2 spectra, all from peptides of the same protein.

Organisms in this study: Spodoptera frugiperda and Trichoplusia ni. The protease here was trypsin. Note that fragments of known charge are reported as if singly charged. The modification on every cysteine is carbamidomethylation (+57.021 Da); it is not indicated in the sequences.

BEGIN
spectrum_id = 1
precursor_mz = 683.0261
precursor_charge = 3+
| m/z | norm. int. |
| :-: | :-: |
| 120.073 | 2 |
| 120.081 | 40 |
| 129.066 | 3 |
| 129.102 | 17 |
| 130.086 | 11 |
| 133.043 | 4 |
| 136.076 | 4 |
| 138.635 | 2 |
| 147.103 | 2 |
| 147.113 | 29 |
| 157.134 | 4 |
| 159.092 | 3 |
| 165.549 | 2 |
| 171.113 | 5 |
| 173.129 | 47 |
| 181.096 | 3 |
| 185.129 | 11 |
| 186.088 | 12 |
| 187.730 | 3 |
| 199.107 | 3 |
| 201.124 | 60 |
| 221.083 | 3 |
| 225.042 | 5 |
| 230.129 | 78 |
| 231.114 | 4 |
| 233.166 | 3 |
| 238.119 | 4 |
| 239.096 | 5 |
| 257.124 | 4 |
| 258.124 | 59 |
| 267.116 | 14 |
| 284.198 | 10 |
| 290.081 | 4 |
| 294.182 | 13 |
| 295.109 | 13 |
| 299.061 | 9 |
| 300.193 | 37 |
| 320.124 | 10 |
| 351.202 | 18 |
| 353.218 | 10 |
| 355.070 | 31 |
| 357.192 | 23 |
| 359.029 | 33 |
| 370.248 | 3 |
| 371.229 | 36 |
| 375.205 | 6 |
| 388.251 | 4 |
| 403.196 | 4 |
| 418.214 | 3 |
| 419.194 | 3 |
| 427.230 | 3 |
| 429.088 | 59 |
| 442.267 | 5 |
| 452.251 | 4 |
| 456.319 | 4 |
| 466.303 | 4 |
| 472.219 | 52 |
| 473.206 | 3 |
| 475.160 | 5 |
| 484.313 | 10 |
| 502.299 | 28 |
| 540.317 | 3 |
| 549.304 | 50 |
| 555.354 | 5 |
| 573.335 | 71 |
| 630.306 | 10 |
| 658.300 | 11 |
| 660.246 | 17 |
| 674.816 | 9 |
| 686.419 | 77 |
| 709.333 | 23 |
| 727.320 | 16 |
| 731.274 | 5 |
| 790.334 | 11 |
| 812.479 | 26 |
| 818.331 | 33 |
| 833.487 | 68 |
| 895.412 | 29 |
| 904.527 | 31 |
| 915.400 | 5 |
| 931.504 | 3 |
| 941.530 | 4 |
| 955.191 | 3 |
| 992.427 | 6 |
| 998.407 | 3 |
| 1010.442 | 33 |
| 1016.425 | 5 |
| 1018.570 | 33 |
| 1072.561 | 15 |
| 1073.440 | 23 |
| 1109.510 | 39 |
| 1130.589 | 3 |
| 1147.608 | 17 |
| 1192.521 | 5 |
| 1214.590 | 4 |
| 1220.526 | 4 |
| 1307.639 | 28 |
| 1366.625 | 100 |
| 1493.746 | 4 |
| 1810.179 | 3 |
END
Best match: SLVALAGQCENAFLANQLK, 99%
Fragment matches: y(1) 147.113; y(3) 388.251; y(4) 502.299; y(5) 573.335; y(6) 686.419; y(7) 833.487; y(8) 904.527; y(9) 1018.570; y(10) 1147.608; y(11) 1307.639; b(2) 201.124; b(3) 300.193; b(4) 371.229; b(5) 484.313; b(6) 555.354; b(12) 1214.590; y(1)-H2O 129.102; y(1)-NH3 130.086; y(3)-H2O 370.248; y(10)-NH3 1130.589; b(4)-H2O 353.218; b(5)-H2O 466.303; a(2) 173.129; a(5) 456.319; AGQ internal 257.124; LVA internal 284.198; LANQ internal 427.230; GQCE internal 475.160; Imm-F 120.081; Imm-C(cam) 133.043

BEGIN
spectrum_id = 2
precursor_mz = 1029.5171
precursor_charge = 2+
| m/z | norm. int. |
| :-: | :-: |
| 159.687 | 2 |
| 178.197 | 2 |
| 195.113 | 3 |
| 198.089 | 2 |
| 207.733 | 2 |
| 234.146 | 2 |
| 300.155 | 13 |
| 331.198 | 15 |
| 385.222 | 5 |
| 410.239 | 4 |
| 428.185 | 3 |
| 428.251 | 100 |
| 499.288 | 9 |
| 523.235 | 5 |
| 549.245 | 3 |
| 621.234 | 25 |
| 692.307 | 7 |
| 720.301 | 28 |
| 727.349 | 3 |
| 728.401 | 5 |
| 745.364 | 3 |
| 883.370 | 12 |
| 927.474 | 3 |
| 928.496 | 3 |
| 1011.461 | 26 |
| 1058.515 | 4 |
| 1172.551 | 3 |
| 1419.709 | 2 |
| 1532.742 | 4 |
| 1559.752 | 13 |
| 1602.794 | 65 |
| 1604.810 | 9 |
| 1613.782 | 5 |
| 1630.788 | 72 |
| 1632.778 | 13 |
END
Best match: RLDTLEQAMNTNTAAPPSK, 99%
Fragment matches: y(2) 234.146; y(3) 331.198; y(4) 428.251; y(5) 499.288; b(3) 385.222; b(6) 728.401; b(8) 927.474; b(9) 1058.515; b(10) 1172.551; b(14) 1559.752; b(15) 1630.788; y(4)-H2O 410.239; b(15)-NH3 1613.782; a(15) 1602.794; PP internal 195.113

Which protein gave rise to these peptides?
Uncharacterized protein LOC113496472 (LOC113496472, A0A7E5VT48, Trichoplusia ni).

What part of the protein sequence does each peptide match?
SLVALAGQCENAFLANQLK (34-52), RLDTLEQAMNTNTAAPPSK (469-487).

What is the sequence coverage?
Coverage = 38/490 residues = 8%.